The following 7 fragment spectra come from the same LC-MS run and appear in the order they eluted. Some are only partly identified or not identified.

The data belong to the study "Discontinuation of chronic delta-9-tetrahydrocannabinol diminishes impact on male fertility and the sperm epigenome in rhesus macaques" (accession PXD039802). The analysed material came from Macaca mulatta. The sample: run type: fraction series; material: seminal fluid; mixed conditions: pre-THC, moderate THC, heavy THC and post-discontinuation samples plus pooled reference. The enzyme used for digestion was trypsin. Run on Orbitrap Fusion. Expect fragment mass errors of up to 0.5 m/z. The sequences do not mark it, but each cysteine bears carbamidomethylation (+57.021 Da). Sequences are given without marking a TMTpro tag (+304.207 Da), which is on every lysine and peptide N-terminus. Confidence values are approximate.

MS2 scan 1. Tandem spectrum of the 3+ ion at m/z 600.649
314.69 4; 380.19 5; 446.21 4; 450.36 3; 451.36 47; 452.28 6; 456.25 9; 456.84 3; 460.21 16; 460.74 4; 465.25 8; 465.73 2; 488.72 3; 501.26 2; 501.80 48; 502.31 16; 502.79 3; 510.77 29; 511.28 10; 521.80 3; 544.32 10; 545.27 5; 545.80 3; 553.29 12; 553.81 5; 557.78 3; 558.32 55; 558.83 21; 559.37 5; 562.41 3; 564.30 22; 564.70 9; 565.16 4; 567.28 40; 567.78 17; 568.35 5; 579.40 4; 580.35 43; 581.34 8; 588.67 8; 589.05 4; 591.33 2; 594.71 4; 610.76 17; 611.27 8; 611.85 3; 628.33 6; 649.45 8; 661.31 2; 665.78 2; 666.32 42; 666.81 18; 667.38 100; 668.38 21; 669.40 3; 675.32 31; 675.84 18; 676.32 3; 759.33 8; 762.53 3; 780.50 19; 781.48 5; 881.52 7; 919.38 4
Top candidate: HADMCTLSEK (confidence 99%)
Observed mass: 1798.925 Da
Ions assigned: y_1 451.36; y_1 13C 452.28; b_5(2+) 460.21; b_6-18(2+) 501.80; b_6(2+) 510.77; b_7-18(2+) 558.32; b_7(2+) 567.28; y_2 580.35; y_2 13C 581.34; b_8(2+) 610.76; b_3 628.33; b_9-18(2+) 666.32; y_3 667.38; y_3 13C 668.38; b_9(2+) 675.32; b_4 759.33; y_4 780.50; y_4 13C 781.48; y_5 881.52; b_5 919.38

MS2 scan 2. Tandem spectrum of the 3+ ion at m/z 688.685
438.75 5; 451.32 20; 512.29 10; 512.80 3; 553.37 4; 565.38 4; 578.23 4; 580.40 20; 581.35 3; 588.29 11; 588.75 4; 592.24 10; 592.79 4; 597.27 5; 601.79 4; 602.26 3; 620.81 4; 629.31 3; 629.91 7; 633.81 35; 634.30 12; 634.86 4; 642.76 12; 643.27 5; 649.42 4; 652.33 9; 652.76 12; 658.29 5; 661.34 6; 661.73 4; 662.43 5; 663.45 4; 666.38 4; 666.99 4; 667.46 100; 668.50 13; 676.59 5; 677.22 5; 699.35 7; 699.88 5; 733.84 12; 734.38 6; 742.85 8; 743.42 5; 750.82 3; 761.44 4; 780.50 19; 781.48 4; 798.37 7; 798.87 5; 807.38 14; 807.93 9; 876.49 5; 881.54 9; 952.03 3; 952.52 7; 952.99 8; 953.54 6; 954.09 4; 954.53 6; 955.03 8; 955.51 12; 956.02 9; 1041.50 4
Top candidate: TFHADM(+15.99)CTLSEK (confidence 99%)
Observed mass: 2063.033 Da
Ions assigned: y_1 451.32; b_6(2+) or y_6-18(2+) 512.29; b_2 553.37; y_2 580.40; y_2 13C 581.35; b_7(2+) 592.24; b_8-18(2+) 633.81; b_8(2+) 642.76; y_3-18 649.42; y_8(2+) 652.76; y_3 667.46; y_3 13C 668.50; b_9(2+) 699.35; b_10-18(2+) 733.84; b_10(2+) 742.85; b_4 761.44; y_4 780.50; y_4 13C 781.48; b_11(2+) 807.38; b_5 876.49; y_5 881.54; y_6 1041.50

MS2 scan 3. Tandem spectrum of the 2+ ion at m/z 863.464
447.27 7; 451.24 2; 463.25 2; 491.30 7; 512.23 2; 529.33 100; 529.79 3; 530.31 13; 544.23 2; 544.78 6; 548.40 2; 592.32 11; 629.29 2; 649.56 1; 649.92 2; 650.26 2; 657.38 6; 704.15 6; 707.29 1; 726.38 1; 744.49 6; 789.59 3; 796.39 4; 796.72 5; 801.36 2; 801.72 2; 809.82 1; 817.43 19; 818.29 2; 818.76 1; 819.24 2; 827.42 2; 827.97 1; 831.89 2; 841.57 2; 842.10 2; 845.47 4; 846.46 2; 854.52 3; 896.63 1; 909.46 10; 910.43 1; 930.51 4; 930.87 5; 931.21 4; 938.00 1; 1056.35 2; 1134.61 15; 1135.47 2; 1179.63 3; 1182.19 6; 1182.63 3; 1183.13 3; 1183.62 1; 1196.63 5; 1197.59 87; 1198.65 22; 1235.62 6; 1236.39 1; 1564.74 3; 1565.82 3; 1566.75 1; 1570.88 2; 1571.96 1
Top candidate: WTPQPPADPGSLR (confidence 60%)
Observed mass: 1724.913 Da
Ions assigned: b_1 491.30; y_5-17 512.23; y_5 529.33; b_2 592.32; a_4 789.59; b_4 817.43; b_4 13C 818.29; p-18(2+) 854.52; y_9 909.46; y_9 13C 910.43; y_11 1134.61; y_11 13C 1135.47; b_8-18 1179.63; b_8 1197.59; b_8 13C 1198.65; y_12 1235.62

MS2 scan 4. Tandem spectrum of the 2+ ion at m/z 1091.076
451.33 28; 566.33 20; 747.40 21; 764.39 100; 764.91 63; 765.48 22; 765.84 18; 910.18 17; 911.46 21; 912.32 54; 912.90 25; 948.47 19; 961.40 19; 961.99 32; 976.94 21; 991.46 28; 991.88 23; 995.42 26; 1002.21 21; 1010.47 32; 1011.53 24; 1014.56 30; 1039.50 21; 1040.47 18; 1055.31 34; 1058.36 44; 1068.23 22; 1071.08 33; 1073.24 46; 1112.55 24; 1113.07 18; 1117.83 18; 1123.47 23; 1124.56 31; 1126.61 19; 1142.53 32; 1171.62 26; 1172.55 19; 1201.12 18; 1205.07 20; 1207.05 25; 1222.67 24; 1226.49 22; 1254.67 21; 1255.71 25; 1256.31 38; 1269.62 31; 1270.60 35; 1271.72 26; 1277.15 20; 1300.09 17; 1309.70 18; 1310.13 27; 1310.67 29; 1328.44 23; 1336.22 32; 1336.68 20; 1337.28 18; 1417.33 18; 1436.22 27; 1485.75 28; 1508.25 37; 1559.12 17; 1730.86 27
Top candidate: SSFATCVLVSEEDK selected as M+1 (confidence 80%)
Observed mass: 2180.137 Da (M+1 peak)
Ions assigned: y_1 or a_2 451.33; y_2 566.33; y_5 911.46; y_6 1010.47; y_6 13C 1011.53; b_7-18 1039.50; y_7 1123.47; y_8 1222.67; b_9 1269.62; b_11 1485.75

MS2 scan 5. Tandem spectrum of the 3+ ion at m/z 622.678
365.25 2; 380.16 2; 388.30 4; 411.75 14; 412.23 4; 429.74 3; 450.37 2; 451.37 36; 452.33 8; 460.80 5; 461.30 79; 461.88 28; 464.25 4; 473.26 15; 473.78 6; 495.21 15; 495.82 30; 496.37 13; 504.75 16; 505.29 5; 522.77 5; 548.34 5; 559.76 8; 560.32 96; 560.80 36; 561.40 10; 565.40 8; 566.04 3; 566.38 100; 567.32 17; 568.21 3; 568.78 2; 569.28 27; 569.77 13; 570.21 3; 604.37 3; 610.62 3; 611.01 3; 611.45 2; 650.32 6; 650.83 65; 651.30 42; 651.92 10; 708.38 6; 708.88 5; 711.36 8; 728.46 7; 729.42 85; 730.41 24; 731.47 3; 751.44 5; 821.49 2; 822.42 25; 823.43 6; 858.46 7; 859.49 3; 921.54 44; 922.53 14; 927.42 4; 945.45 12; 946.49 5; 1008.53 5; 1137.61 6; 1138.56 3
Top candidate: ALDFAVSEYN(+0.98)K (confidence 99%)
Observed mass: 1865.012 Da
Ions assigned: y_3(2+) 365.25; b_5(2+) 411.75; y_4(2+) 429.74; y_1 451.37; a_2 or b_6(2+) 461.30; y_5(2+) 473.26; b_7-18(2+) 495.82; b_7(2+) 504.75; y_6(2+) 522.77; y_2-18 548.34; b_8-18(2+) 560.32; y_2 566.38; y_2 13C 567.32; b_8(2+) 569.28; b_3 604.37; b_9(2+) 650.83; b_10(2+) 708.38; y_3-18 711.36; y_3 729.42; y_3 13C 730.41; b_4 751.44; b_5 822.42; b_5 13C 823.43; y_4 858.46; y_4 13C 859.49; b_6 921.54; b_6 13C 922.53; y_5 945.45; y_5 13C 946.49; b_7 1008.53; b_8 1137.61; b_8 13C 1138.56

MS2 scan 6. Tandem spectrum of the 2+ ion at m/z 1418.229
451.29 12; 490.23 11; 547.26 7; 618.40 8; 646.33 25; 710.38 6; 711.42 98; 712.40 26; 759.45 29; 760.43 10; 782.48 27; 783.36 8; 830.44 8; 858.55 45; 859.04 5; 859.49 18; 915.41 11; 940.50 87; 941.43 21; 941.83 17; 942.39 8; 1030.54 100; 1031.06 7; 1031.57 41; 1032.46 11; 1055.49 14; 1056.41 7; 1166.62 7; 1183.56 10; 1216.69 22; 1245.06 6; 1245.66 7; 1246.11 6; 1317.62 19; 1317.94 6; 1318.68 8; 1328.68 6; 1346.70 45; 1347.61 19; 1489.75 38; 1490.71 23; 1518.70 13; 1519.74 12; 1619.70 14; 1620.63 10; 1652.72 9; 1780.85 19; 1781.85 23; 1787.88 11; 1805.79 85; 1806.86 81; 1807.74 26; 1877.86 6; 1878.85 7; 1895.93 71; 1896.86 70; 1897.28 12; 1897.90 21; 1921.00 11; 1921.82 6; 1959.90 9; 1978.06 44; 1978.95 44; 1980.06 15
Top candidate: GQGVLVGN(+0.98)WTGDYQDGTAPYK (confidence 99%)
Observed mass: 2834.443 Da
Ions assigned: y_1 451.29; b_2 490.23; b_3 547.26; a_4 618.40; b_4 646.33; y_3 711.42; y_3 13C 712.40; b_5 759.45; b_5 13C 760.43; y_4 782.48; y_4 13C 783.36; a_6 830.44; b_6 858.55; b_7 915.41; y_6 940.50; y_6 13C 941.43; b_8 1030.54; y_7 1055.49; y_7 13C 1056.41; y_8-17 1166.62; y_8 1183.56; b_9 1216.69; b_10 1317.62; y_9-18 1328.68; y_9 1346.70; y_9 13C 1347.61; b_12 1489.75; b_12 13C 1490.71; y_11 1518.70; y_11 13C 1519.74; y_12 1619.70; y_12 13C 1620.63; b_13 1652.72; b_14 1780.85; b_14 13C 1781.85; y_13-18 1787.88; y_13 1805.79; y_13 13C 1806.86; b_15-18 1877.86; b_15 1895.93; b_15 13C 1896.86; y_14 1921.00; y_14 13C 1921.82; y_15-18 1959.90; y_15 1978.06; y_15 13C 1978.95

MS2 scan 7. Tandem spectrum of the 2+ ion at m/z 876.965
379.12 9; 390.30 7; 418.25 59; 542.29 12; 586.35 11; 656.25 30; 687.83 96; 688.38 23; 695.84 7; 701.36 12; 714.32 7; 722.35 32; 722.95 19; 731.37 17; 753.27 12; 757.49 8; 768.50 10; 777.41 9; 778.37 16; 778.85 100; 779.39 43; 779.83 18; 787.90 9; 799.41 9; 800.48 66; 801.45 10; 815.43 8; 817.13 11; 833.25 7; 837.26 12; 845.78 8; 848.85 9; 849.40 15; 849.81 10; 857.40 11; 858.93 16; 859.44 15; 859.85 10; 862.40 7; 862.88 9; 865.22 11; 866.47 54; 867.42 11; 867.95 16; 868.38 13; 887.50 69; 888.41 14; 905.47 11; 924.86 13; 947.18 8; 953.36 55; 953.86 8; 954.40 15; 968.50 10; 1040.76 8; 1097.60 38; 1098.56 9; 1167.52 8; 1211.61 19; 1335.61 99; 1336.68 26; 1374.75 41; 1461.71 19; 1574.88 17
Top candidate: LPADVSPINYSLC (confidence 99%)
Observed mass: 1751.915 Da
Ions assigned: y_3 379.12; a_1 390.30; b_1 418.25; y_4 542.29; b_3 586.35; y_5 656.25; b_4 701.36; b_5 800.48; b_5 13C 801.45; y_7-17 849.40; y_7 866.47; y_7 13C 867.42; p-18(2+) 867.95; b_6 887.50; b_6 13C 888.41; y_8 953.36; b_8 1097.60; b_8 13C 1098.56; y_10 1167.52; b_9 1211.61; y_12 1335.61; y_12 13C 1336.68; b_10 1374.75; b_11 1461.71; b_12 1574.88